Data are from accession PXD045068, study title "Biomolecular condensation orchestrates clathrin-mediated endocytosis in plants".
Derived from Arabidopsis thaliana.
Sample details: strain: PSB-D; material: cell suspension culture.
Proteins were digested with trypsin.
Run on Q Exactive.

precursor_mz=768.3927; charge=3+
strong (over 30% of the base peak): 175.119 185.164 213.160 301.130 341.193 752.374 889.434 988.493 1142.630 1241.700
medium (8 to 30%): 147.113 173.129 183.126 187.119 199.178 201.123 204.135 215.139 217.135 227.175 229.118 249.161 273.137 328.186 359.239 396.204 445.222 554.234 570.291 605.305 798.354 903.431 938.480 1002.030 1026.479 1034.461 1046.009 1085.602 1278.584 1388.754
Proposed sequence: HYLLLDQGDFLVHFMDIAR, probability 90%
Chemical formula: C107H159N27O28S
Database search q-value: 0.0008
Measured neutral mass: 2302.156 Da
Peak identities:
m/z 175.119: y(1)
m/z 273.137: a(2)
m/z 301.130: b(2)
m/z 359.239: y(3)
m/z 396.204: b(3)-H2O
m/z 445.222: y(7)^2+
m/z 605.305: y(5)
m/z 752.374: y(6)
m/z 889.434: y(7)
m/z 988.493: y(8)
m/z 1002.030: y(17)^2+
Probable co-eluting peptide: LVDTNGAGDAFVGGFLSQLVHGK (3+), giving y(1) 147.113, y(2) 204.135, b(2) 213.160, b(3) 328.186, y(3) 341.193, y(10) 1085.602, y(11) 1142.630, y(12) 1241.700